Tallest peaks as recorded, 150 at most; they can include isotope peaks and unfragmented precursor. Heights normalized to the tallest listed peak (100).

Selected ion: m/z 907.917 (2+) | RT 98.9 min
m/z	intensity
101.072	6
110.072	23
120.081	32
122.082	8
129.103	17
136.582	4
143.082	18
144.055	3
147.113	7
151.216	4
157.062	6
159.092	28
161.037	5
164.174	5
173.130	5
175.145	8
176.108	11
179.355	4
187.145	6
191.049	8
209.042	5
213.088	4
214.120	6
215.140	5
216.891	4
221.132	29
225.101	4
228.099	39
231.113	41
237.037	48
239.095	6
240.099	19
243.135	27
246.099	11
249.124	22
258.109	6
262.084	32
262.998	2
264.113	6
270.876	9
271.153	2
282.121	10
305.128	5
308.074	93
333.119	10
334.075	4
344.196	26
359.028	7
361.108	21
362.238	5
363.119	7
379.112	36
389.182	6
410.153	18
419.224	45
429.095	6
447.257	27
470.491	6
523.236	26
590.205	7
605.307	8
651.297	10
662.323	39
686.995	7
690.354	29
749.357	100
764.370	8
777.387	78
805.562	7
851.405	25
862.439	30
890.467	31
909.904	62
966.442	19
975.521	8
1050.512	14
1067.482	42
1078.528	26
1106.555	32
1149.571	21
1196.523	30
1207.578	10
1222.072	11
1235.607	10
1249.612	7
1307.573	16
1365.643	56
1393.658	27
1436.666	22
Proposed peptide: FTLEQETDSLQLCGCK (99%)
PTMs: none; Molecular formula: C76H123N19O28S2; Intensity explained: 22%; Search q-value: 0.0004; Protein match: Iron-binding zinc finger CDGSH type domain-containing protein (GSPATT00017589001, A0DJM8); Location: 113-128; Measured neutral mass: 1813.819 Da; Order not fixed by the main ion series: F1-T2, L3-Q5, C13-C15
Labelled peaks: 101.07 is imm Q; 120.08 is imm F; 129.10 is y1-18; 147.11 is y1; 221.13 is a2; 231.11 is b2-18; 249.12 is b2; 344.20 is b3-18; 410.15 is y4; 523.24 is y5; 651.30 is y6; 764.37 is y7; 851.41 is y8; 966.44 is y9; 1067.48 is y10; 1196.52 is y11; 1307.57 is y12-17

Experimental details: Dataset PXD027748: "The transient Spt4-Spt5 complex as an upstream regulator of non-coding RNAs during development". The specimen is from Paramecium tetraurelia. Sample conditions: material: whole-cell extract; time: beginning of sexual cycle (meiosis); medium: WGP medium, then starved; extract: anti-FLAG immunoprecipitate. The proteins had been digested by trypsin. Instrument of acquisition: Q Exactive.